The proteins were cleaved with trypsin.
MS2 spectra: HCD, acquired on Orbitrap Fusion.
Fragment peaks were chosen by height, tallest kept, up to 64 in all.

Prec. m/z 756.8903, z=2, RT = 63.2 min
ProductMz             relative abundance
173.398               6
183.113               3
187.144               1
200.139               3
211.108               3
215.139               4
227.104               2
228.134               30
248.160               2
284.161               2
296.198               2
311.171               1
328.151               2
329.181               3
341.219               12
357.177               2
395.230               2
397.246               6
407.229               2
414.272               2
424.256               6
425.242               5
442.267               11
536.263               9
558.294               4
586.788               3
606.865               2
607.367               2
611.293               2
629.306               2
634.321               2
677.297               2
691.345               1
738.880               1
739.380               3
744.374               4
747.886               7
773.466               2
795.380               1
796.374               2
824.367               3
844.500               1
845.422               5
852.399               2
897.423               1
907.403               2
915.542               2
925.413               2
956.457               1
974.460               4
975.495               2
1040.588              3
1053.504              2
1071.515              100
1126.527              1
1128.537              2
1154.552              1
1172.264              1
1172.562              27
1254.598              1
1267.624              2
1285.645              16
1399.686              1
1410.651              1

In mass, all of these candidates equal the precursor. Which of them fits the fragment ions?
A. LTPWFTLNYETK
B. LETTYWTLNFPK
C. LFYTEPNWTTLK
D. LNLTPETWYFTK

Candidate D. Matched b and y ions by option: 3 for A, 1 for B, 1 for C and 15 for D.

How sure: 0.99
Labelled peaks:
* 248.160 = y2
* 395.230 = y3
* 558.294 = y4
* 744.374 = y5
* 845.422 = y6
* 974.460 = y7
* 1071.515 = y8
* 536.263 = y8^2
* 1172.562 = y9
* 586.788 = y9^2
* 1285.645 = y10
* 1399.686 = y11
* 228.134 = b2
* 341.219 = b3
* 442.267 = b4
* 956.457 = y7-H2O
* 1053.504 = y8-H2O
* 1154.552 = y9-H2O
* 1267.624 = y10-H2O
* 634.321 = y10-H2O^2
* 691.345 = y11-H2O^2
* 211.108 = b2-NH3
* 424.256 = b4-H2O
* 425.242 = b4-NH3
* 200.139 = a2
* 414.272 = a4
* 747.886 = precursor-H2O^2
* 187.144 = internal-LT-CO
* 215.139 = internal-LT
* 227.104 = internal-PE
* 311.171 = internal-NLT-H2O
* 328.151 = internal-TPE
* 329.181 = internal-NLT
* 677.297 = internal-PETWY
* 824.367 = internal-PETWYF